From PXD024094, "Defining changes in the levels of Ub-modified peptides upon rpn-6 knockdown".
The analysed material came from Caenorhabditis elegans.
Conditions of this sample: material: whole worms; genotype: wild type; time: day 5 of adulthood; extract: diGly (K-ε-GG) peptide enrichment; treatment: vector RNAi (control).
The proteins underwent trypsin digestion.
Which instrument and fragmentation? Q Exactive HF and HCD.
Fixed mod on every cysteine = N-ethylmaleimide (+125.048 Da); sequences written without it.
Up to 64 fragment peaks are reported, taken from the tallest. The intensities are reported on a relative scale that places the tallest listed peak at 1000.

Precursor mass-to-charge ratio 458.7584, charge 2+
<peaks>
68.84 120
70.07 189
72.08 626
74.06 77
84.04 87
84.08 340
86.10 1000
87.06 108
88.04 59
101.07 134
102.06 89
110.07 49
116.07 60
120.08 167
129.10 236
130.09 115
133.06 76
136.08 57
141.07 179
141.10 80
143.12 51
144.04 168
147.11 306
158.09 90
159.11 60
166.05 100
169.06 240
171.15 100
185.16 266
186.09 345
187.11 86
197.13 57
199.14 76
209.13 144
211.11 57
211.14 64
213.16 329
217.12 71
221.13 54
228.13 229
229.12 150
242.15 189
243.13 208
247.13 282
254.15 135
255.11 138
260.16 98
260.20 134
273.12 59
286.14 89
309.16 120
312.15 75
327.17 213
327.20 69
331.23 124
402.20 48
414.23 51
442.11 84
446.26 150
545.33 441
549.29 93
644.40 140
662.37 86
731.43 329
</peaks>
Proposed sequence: ANSVVDALK, probability 0.99
Precursor mass error: -0.3 ppm
Bond coverage: 7 of 8
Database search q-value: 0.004
Source protein: Large ribosomal subunit protein P2 (rplp-2.1, O01504)
Organism: Caenorhabditis elegans
Specificity: one end was not made by the enzyme
Order taken from the database: A1-N2
Peaks accounted for: [(86.10, "imm(L/I)"), (72.08, "imm(V)"), (545.33, "y5"), (186.09, "b2"), (84.08, "imm(K-NH3)"), (731.43, "y7"), (147.11, "y1"), (169.06, "b2-NH3"), (129.10, "y1-H2O"), (446.26, "y4"), (644.40, "y6"), (255.11, "b3-H2O"), (260.20, "y2"), (331.23, "y3"), (130.09, "y1-NH3"), (87.06, "imm(N)"), (171.15, "int. VV-CO"), (158.09, "a2"), (286.14, "int. VDA"), (187.11, "int. SV"), (199.14, "int. VV"), (159.11, "int. SV-CO"), (88.04, "imm(D)"), (273.12, "b3"), (414.23, "y8-H2O^2")]